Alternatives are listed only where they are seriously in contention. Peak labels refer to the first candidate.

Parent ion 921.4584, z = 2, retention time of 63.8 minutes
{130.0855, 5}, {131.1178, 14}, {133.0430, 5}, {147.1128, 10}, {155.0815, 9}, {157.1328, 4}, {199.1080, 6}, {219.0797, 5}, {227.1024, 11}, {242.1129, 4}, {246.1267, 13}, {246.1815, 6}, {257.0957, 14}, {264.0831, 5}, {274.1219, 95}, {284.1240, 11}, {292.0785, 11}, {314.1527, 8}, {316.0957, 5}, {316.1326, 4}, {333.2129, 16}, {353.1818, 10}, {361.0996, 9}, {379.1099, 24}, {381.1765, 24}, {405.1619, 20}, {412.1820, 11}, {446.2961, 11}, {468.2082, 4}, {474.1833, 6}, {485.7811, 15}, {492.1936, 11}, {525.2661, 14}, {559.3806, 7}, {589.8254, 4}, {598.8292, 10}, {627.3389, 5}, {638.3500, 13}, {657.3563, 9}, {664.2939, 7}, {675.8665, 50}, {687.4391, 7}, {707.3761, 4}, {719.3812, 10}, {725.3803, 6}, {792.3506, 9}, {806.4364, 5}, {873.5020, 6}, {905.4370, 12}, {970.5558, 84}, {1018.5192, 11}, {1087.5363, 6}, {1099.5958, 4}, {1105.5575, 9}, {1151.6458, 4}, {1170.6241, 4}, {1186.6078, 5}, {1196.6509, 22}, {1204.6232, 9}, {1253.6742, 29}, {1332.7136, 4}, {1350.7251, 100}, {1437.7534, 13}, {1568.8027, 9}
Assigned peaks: 130.0855 y1-NH3, 133.0430 imm(C(cam)), 147.1128 y1, 155.0815 int(PG), 199.1080 int(PE-CO), 219.0797 int(MS), 227.1024 int(PE), 242.1129 int(SPG), 246.1267 a2, 246.1815 y2, 264.0831 int(C[Carbamidomethyl]M-CO), 274.1219 b2, 284.1240 int(GPE), 292.0785 int(C[Carbamidomethyl]M), 316.1326 int(MSP), 333.2129 y3, 361.0996 int(C[Carbamidomethyl]MS-H2O), 379.1099 int(C[Carbamidomethyl]MS), 381.1765 int(PGPE), 405.1619 b3, 412.1820 int(PGEQ), 446.2961 y4, 474.1833 b4-H2O, 485.7811 y9(2+), 492.1936 b4, 525.2661 int(PGEQI), 559.3806 y5, 589.8254 y11-H2O(2+), 598.8292 y11(2+), 627.3389 y12(2+), 638.3500 int(PGEQIL), 675.8665 y13(2+), 687.4391 y6, 719.3812 y14(2+), 873.5020 y8, 970.5558 y9, 1099.5958 y10, 1196.6509 y11, 1253.6742 y12, 1332.7136 y13-H2O, 1350.7251 y13, 1437.7534 y14, 1568.8027 y15
Assignment: IC[Carbamidomethyl]MSPGPEPGEQILSVK
Confidence: high
Could also be: none found
Modified residues: carbamidomethylation on C2 | Backbone bonds with an ion: 14 of 16 | Order not shown by the fragments: I1-C2, G10-E11

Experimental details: In terms of species, the sample is from Homo sapiens. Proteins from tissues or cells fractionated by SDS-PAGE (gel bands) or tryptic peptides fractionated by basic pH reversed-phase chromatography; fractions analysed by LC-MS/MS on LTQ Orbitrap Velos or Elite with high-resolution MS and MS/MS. Conditions of this sample: clinical group: histologically normal; time: adult; material: retina; extract: basic reversed-phase peptide fractionation; method: basic reversed-phase fractionation, LTQ Orbitrap Elite; fraction: 11. Cleavage enzyme: trypsin. Fragmentation was done with HCD.